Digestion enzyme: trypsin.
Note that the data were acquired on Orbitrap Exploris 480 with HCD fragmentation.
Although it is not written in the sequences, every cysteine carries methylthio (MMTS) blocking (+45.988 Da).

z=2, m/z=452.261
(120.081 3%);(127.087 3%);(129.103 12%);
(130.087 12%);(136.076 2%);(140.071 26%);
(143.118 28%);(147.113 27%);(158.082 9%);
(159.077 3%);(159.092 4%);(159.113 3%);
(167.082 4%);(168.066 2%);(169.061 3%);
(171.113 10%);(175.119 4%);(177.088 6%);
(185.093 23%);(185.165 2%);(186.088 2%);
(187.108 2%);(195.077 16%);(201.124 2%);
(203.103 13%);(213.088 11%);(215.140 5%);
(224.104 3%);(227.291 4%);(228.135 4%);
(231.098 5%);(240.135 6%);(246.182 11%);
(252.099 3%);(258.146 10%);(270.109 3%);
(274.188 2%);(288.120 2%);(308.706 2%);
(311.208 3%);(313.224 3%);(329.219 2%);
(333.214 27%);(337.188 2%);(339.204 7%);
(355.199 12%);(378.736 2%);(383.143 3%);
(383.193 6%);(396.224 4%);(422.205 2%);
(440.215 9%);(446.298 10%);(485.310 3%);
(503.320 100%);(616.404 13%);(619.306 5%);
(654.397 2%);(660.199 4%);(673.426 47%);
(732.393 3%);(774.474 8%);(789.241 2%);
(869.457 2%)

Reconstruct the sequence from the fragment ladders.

Precursor (2+) at m/z 452.261: neutral mass 902.507 Da.

y series read C-terminus first; origin at water plus a proton (19.018):
y1 147.113: +128.095 = K
y2 246.182: +99.069 = V
y3 333.214: +87.032 = S
y4 446.298: +113.084 = L/I
y5 503.320: +57.022 = G
y6 616.404: +113.084 = L/I
y7 673.426: +57.022 = G
y8 774.474: +101.048 = T
From the last y ion up to MH+: 129.04 = E

Beginning at a proton (1.007), read the b ions from the N-terminus:
b2 231.098: +230.091 = a gap that may be E + T, or M + V (this step gives no order)
b3 288.120: +57.022 = G

The peptide comes out as ETGLGLSVK, calculated mass 902.507 Da. These steps cannot tell L from I.

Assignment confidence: very strong, 99%
Fragment annotation: {"129.10": "y1-H2O", "130.09": "y1-NH3", "143.12": "int GL-CO", "147.11": "y1", "159.08": "int TG", "159.11": "int SV-CO", "171.11": "int GL", "187.11": "int SV", "201.12": "int LS", "203.10": "a2", "213.09": "b2-H2O", "215.14": "y4-NH3^2+", "228.14": "int GLG", "231.10": "b2", "240.14": "int GLS-H2O", "246.18": "y2", "258.15": "int GLS", "270.11": "b3-H2O", "288.12": "b3", "308.71": "y6^2+", "333.21": "y3", "378.74": "y8-H2O^2+", "383.19": "b4-H2O", "440.22": "b5-H2O", "446.30": "y4", "485.31": "y5-H2O", "503.32": "y5", "616.40": "y6", "673.43": "y7", "774.47": "y8"}